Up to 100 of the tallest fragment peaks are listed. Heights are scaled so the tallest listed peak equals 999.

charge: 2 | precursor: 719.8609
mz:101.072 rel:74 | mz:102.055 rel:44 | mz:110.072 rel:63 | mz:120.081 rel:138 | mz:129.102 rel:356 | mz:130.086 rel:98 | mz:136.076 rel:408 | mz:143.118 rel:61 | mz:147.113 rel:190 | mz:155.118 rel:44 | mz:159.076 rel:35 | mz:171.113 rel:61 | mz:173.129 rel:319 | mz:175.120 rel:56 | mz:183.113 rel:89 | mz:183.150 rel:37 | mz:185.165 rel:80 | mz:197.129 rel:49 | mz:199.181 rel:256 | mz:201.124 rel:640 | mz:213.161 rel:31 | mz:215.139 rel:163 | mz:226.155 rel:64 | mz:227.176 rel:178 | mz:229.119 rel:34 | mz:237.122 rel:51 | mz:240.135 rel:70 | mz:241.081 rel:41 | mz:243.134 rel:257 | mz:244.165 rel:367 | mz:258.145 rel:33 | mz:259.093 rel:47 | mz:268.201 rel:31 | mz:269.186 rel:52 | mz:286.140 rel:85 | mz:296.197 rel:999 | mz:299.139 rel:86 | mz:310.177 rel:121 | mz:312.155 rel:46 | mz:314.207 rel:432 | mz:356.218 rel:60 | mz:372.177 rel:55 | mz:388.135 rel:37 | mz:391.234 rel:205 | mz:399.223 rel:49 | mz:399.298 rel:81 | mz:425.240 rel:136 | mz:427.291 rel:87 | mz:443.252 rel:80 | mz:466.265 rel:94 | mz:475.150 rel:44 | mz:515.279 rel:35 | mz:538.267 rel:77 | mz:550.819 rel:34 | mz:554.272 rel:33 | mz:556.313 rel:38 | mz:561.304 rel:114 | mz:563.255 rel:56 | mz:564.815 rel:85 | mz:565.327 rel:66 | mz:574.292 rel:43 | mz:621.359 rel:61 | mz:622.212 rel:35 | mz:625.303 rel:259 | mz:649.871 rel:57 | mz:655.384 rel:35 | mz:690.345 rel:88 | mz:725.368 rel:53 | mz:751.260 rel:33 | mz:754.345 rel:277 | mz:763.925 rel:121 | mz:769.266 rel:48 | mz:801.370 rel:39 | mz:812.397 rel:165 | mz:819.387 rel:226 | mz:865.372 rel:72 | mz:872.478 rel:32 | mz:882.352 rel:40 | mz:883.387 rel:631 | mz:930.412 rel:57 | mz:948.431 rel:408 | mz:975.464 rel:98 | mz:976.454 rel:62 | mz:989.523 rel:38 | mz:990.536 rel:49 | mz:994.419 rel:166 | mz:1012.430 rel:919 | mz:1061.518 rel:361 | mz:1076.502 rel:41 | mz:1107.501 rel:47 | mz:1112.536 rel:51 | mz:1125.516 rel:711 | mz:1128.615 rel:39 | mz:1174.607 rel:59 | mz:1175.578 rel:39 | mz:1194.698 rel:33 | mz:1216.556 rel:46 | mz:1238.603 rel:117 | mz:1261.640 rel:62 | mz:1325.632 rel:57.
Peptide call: LSILEEESM[+15.9949]FPK
Chance of being right: 0.99
Runners-up: -
Modifications: oxidation on M9
Chemical formula: C64H103N13O22S
Theoretical neutral mass: 1437.7061 Da
Mass error: +0.8 ppm
Backbone bonds with an ion: 11 of 11
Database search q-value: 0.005
Precursor neutral mass: 1437.707 Da
Residues whose order the peaks leave open: none
Matched peaks: 102.055: imm E, 120.081: imm F, 129.102: y1-H2O, 130.086: y1-NH3, 147.113: y1, 173.129: a2, 183.113: b2-H2O, 199.181: internal IL-CO, 201.124: b2, 215.139: internal LE-CO, 226.155: y2-H2O, 227.176: internal IL, 241.081: internal EE-H2O, 243.134: internal LE, 244.165: y2, 259.093: internal EE, 296.197: b3-H2O, 314.207: b3, 356.218: internal ILE, 372.177: internal LEE, 388.135: internal EEE, 391.234: y3, 399.298: a4, 427.291: b4, 443.252: internal SILE, 538.267: y4, 561.304: y5-CH4SO, 563.255: y9^2, 625.303: y5, 690.345: y6-CH4SO, 754.345: y6, 819.387: y7-CH4SO, 865.372: y7-H2O, 883.387: y7, 948.431: y8-CH4SO, 994.419: y8-H2O, 1012.430: y8, 1061.518: y9-CH4SO, 1107.501: y9-H2O, 1125.516: y9, 1174.607: y10-CH4SO, 1238.603: y10, 1325.632: y11

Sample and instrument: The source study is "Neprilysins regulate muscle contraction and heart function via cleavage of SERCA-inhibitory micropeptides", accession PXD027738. Derived from Drosophila melanogaster. Protease used: trypsin. Acquisition was done on Q Exactive.